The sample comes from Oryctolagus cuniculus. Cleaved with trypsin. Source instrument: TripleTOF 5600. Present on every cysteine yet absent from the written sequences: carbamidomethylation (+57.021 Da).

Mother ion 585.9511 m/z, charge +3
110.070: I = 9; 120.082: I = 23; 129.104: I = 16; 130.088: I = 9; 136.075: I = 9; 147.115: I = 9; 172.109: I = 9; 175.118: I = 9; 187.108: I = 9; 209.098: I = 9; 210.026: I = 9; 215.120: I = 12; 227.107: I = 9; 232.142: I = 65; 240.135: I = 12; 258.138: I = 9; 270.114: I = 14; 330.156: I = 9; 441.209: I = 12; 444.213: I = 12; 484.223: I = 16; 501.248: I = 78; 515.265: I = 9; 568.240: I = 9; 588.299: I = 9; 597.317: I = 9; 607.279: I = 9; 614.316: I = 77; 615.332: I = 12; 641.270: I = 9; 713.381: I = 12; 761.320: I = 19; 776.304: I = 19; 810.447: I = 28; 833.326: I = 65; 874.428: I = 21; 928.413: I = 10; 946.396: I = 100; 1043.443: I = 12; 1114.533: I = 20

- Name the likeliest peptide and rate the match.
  {"LGCTRENDPVLGPDGR": "high, 99%"}

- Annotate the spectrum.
    175.118 y1
  232.142 y2
  444.213 y4
  484.223 y5-NH3
  501.248 y5
  588.299 b5
  614.316 y6
  713.381 y7
  810.447 y8
  946.396 b8
  1043.443 b9

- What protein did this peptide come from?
  Serine peptidase inhibitor Kazal type 5 (SPINK5, G1SVW2), residues 173 to 188.